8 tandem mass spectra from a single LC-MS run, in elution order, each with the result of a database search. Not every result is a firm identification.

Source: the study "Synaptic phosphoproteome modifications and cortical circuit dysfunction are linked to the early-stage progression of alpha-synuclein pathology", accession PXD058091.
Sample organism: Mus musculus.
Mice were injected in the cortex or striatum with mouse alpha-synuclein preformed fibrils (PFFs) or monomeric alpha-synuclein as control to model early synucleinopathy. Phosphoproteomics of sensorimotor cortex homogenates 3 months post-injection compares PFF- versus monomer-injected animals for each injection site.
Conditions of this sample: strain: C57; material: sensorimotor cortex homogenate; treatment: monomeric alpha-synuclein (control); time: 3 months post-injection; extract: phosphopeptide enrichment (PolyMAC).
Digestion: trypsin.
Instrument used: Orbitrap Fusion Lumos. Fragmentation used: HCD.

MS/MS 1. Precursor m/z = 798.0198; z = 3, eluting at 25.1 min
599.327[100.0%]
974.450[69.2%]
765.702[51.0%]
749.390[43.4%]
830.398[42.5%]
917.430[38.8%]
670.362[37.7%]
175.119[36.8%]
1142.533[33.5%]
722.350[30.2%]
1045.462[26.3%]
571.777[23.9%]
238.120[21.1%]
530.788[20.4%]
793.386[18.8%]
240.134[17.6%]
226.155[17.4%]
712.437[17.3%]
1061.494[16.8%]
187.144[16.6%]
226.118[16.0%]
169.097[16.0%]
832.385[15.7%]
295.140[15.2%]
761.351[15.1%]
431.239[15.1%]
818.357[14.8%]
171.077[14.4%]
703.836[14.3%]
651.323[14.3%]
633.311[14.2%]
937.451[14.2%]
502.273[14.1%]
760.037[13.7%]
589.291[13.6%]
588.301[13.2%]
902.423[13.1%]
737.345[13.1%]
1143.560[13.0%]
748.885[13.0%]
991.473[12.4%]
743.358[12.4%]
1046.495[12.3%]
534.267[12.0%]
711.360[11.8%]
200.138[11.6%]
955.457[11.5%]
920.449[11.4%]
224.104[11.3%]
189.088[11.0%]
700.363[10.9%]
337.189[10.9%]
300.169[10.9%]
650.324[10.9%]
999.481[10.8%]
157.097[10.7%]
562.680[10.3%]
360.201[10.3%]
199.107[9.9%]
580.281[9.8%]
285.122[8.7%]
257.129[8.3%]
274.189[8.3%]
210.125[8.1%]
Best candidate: STAGS(+79.97)PPAAAGSGTGPAGSC(+57.02)APAAGAGR 0.90
Error: +4.2 ppm
Cleavages seen: 11 of 27
Interpreted peaks:
175.119 → y1 +R
360.201 → y4 +GAG
431.239 → y5 +A
502.273 → y6 +A
599.327 → y7 +P
300.169 → y7++
670.362 → y8 +A
830.398 → y9 +C(+57.02)
917.430 → y10 +S
974.450 → y11 +G
1142.533 → y13 +PA
571.777 → y13++
189.088 → b2 +ST
171.077 → b2-H2O
580.281 → b7-H3PO4
722.350 → b9-H3PO4
793.386 → b10-H3PO4
937.451 → b12-H3PO4
169.097 → internal-PA
226.118 → internal-GPA
240.134 → internal-PAA
337.189 → internal-PPAA

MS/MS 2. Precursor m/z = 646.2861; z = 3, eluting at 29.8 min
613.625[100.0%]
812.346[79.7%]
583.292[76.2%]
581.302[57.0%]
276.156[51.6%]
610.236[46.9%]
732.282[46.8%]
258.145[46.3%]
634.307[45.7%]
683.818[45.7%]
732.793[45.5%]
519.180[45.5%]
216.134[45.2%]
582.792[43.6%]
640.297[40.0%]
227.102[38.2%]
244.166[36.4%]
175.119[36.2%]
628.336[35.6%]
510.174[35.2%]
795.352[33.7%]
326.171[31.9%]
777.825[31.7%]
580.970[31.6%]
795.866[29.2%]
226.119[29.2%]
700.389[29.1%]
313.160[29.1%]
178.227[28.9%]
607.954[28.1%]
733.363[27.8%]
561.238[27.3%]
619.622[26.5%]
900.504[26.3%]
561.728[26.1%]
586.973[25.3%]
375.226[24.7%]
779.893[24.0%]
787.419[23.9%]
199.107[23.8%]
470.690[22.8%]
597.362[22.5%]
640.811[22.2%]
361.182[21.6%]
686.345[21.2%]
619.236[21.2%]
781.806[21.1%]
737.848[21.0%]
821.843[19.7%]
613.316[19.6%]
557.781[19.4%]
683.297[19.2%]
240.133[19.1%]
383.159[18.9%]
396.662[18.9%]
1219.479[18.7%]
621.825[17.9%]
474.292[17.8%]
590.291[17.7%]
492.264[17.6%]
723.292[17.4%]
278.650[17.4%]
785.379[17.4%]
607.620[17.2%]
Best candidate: SS(+79.97)RRSS(+79.97)SELSPEVVEK 0.15; alternatively SS(+79.97)RRSSS(+79.97)ELSPEVVEK 0.15; alternatively S(+79.97)SRRSS(+79.97)SELSPEVVEK 0.15; alternatively S(+79.97)SRRSSS(+79.97)ELSPEVVEK 0.15
Interpreted peaks under the best match:
276.156 → y2 +EK
375.226 → y3 +V
474.292 → y4 +V
700.389 → y6 +PE
787.419 → y7 +S
900.504 → y8 +L
519.180 → b8++
619.236 → b10++ +LS
732.282 → b12++ +PE
258.145 → y2-H2O
313.160 → b3-H3PO4
278.650 → b5-H3PO4++
723.292 → b6-H3PO4
510.174 → b8-H2O++
610.236 → b10-H2O++
683.297 → b12-H3PO4++
613.625 → precursor-H3PO4+++
326.171 → internal-PEV

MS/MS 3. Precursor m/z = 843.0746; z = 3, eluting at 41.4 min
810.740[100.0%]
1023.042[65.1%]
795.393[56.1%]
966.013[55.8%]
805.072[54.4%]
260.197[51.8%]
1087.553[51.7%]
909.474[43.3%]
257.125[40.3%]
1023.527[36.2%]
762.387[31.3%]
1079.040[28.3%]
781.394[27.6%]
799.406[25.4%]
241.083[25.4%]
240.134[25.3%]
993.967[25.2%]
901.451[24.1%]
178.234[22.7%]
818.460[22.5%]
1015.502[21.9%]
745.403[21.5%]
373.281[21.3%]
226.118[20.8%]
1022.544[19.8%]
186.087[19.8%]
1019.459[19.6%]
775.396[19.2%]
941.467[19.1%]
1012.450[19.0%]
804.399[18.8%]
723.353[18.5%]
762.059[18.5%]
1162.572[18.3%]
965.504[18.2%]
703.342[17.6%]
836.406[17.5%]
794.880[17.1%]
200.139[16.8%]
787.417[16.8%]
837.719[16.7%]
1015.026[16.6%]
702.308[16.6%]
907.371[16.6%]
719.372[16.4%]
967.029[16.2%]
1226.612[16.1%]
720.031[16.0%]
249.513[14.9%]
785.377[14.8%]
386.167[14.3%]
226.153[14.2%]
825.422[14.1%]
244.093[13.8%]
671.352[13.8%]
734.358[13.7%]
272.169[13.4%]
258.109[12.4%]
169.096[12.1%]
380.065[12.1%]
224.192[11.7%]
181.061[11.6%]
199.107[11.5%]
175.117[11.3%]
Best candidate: AGQENISVSKRDT(+79.97)AGDASESALLK 0.40; alternatively AGQENIS(+79.97)VSKRDTAGDASESALLK 0.30; alternatively AGQENISVS(+79.97)KRDTAGDASESALLK 0.15
Interpreted peaks under the best match:
260.197 → y2 +LK
373.281 → y3 +L
818.460 → y8
257.125 → b3 +AGQ
386.167 → b4 +E
1022.544 → y20-H3PO4++

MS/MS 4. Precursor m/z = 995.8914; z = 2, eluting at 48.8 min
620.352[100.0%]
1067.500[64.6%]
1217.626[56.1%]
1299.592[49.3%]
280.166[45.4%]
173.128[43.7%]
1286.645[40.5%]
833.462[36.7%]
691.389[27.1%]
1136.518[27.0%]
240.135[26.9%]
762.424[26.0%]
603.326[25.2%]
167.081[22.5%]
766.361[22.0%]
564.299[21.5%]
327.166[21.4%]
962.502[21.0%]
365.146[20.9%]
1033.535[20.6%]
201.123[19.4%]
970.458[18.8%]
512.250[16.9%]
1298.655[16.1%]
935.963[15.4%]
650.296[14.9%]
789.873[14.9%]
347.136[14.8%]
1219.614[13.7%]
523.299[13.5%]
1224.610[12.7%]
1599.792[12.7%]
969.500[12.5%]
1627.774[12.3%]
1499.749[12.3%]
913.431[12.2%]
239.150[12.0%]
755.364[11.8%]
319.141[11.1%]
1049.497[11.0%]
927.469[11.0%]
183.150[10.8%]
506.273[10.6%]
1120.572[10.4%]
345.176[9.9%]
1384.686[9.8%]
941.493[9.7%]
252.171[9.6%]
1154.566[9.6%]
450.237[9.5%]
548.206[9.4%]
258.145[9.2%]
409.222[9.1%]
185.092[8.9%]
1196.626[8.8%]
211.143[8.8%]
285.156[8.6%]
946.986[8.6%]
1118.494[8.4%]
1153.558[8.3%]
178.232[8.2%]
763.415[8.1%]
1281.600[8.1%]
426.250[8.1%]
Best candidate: ESS(+79.97)PLYS(+79.97)PGFSDSTSAAK 0.65; alternatively ES(+79.97)SPLYS(+79.97)PGFSDSTSAAK 0.25
Interpreted peaks under the best match:
564.299 → y6
766.361 → y8 +SD
913.431 → y9 +F
970.458 → y10 +G
1067.500 → y11 +P
201.123 → y2-NH3
1049.497 → y11-H2O
1136.518 → y12-H3PO4
1299.592 → y13-H3PO4
650.296 → y13-H3PO4++
755.364 → y15-H3PO4++

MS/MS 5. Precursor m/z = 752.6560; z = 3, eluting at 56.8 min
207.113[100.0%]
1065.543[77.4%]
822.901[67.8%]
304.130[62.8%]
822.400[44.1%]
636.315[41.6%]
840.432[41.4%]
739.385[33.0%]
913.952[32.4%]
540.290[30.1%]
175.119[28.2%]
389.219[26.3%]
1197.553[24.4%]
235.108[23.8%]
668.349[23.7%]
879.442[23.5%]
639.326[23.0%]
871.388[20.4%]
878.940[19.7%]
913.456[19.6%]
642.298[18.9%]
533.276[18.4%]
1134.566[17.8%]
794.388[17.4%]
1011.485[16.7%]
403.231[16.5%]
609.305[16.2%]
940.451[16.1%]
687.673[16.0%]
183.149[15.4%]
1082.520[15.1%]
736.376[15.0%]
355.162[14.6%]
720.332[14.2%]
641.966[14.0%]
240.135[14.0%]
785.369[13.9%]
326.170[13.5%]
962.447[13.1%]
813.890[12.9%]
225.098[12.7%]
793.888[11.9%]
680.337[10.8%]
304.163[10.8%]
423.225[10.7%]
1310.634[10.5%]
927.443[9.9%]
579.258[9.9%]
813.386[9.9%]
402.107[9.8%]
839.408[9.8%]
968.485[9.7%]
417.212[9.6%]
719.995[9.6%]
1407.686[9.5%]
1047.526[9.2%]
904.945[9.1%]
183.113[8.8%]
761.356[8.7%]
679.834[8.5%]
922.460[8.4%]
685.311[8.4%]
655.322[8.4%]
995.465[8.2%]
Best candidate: SFS(+79.97)LGDLSHS(+79.97)PQTAQHVER 0.95
Error: +2.3 ppm
Cleavages seen: 14 of 18
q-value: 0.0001
Interpreted peaks:
175.119 → y1 +R
304.163 → y2 +E
403.231 → y3 +V
540.290 → y4 +H
668.349 → y5 +Q
739.385 → y6 +A
840.432 → y7 +T
968.485 → y8 +Q
1065.543 → y9 +P
533.276 → y9++
685.311 → y11++ +HS(+79.97)
785.369 → y13++ +LS
871.388 → y15++ +GD
235.108 → b2 +SF
402.107 → b3 +S(+79.97)
1047.526 → y9-H2O
1134.566 → y10-H3PO4
636.315 → y11-H3PO4++
679.834 → y12-H3PO4++
736.376 → y13-H3PO4++
793.888 → y14-H3PO4++
822.400 → y15-H3PO4++
878.940 → y16-H3PO4++
962.447 → y17-H3PO4++
304.130 → b3-H3PO4
417.212 → b4-H3PO4
207.113 → a2
719.995 → precursor-H3PO4+++
225.098 → internal-SH
680.337 → y12-H3PO4++ M+1
720.332 → precursor-H3PO4+++ M+1
794.388 → y14-H3PO4++ M+1
822.901 → y15-H3PO4++ M+1
879.442 → y16-H3PO4++ M+1

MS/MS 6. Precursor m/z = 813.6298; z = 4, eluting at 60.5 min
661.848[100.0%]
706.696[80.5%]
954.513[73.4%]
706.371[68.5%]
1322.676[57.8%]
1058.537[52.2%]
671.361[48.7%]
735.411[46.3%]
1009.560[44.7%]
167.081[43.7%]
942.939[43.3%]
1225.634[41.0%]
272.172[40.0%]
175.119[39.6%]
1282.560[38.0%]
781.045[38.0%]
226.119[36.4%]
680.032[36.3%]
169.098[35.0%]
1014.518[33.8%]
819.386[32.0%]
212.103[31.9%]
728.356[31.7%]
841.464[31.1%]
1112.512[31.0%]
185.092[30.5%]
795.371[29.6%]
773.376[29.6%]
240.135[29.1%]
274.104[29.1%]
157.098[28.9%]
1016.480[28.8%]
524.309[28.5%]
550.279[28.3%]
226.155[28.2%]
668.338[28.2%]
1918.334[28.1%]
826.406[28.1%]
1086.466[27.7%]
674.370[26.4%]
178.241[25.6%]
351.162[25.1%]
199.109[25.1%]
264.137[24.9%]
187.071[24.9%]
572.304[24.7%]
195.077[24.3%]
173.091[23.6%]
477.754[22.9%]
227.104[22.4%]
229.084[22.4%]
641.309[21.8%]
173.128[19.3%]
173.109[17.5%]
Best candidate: GTPVHT(+79.97)PKES(+79.97)PAGTPNPTPPSSPSVGGVPWR 0.15; alternatively GT(+79.97)PVHTPKES(+79.97)PAGTPNPTPPSSPSVGGVPWR 0.10; alternatively GTPVHTPKES(+79.97)PAGT(+79.97)PNPTPPSSPSVGGVPWR 0.10; alternatively GT(+79.97)PVHT(+79.97)PKESPAGTPNPTPPSSPSVGGVPWR 0.05
Interpreted peaks under the best match:
175.119 → y1 +R
671.361 → y6
954.513 → y9 +PSV
477.754 → y9++
1225.634 → y12 +PSS
1322.676 → y13 +P
661.848 → y13++
1282.560 → b25-NH3++
226.119 → internal-PAG

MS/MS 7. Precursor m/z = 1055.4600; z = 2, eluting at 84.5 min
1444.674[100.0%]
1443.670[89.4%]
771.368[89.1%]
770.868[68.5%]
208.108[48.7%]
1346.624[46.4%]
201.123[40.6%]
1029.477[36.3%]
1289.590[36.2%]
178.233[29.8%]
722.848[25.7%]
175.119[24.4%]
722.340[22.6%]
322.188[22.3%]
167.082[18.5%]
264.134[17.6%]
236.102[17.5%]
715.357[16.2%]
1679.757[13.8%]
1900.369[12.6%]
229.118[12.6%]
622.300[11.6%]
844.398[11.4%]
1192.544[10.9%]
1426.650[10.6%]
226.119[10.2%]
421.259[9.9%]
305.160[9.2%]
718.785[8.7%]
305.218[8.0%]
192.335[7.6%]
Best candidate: DLSSS(+79.97)PPGPYGQEMYVFR 0.65; alternatively DLSS(+79.97)SPPGPYGQEMYVFR 0.20; alternatively DLS(+79.97)SSPPGPYGQEMYVFR 0.15
Interpreted peaks under the best match:
175.119 → y1 +R
322.188 → y2 +F
421.259 → y3 +V
715.357 → y5 +MY
844.398 → y6 +E
1029.477 → y8 +GQ
1192.544 → y9 +Y
1289.590 → y10 +P
1346.624 → y11 +G
1443.670 → y12 +P
722.340 → y12++
770.868 → y13++ +P
229.118 → b2 +DL
305.160 → y2-NH3
1426.650 → y12-NH3
201.123 → a2
722.848 → y12++ M+1
771.368 → y13++ M+1
1444.674 → y12 M+1

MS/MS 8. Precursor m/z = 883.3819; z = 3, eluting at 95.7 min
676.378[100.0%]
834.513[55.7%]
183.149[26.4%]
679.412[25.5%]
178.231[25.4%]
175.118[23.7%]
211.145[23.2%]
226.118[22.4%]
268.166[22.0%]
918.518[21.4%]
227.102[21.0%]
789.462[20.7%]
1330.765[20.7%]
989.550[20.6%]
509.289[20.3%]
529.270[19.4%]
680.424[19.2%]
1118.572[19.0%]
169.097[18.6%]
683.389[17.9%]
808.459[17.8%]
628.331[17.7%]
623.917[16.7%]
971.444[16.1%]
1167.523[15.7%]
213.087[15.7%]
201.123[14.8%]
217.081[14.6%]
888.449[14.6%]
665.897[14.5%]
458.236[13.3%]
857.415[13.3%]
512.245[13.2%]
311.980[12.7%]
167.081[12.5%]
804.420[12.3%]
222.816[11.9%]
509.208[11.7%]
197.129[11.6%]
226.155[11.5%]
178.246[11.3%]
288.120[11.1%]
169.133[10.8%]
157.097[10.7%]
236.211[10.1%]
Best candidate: LSYAS(+79.97)AESLETMS(+79.97)EAELPLGFSR 0.15; alternatively LSYAS(+79.97)AESLET(+79.97)MSEAELPLGFSR 0.15; alternatively LSYASAES(+79.97)LETMS(+79.97)EAELPLGFSR 0.10; alternatively LSYASAESLET(+79.97)MS(+79.97)EAELPLGFSR 0.10
Interpreted peaks under the best match:
175.118 → y1 +R
676.378 → y6
789.462 → y7 +L
918.518 → y8 +E
989.550 → y9 +A
1118.572 → y10 +E
201.123 → b2 +LS
268.166 → internal-PLG
288.120 → internal-AES